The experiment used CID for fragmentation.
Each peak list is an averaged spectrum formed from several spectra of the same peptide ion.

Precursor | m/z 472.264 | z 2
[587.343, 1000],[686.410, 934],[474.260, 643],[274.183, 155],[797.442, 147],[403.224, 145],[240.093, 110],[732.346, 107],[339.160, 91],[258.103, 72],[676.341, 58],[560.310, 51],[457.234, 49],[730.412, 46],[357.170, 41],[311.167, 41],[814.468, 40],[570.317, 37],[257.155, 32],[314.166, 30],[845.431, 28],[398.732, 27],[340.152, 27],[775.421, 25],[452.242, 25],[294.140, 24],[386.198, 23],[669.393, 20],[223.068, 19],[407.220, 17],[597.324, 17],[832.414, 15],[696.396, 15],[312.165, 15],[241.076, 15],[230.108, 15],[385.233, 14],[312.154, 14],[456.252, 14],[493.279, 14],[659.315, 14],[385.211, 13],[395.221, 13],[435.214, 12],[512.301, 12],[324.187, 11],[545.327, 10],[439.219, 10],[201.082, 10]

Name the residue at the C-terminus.
Arginine (R)

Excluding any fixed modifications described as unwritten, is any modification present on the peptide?
The answer is no.

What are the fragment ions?
  587.343 y5
  686.410 y6
  474.260 y4
  274.183 y2
  797.442 y7-NH3
  403.224 y3
  240.093 b2-H2O
  339.160 b3-H2O
  258.103 b2
  457.234 y4-NH3
  357.170 b3
  814.468 y7
  570.317 y5-NH3
  257.155 y2-NH3
  314.166 internal LAE
  398.732 y7-H2O 2+
  452.242 b4-H2O
  386.198 y3-NH3
  241.076 b2-NH3
  230.108 a2
  456.252 y4-H2O
  385.211 y3-H2O
  201.082 internal AE

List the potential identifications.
{"EQVLAEVR": "very strong, 99%"}

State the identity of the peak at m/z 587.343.
Peak at m/z 587.343, assigned y5: the last 5 residues (LAEVR), charge 1+.

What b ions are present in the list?
b2 and b3.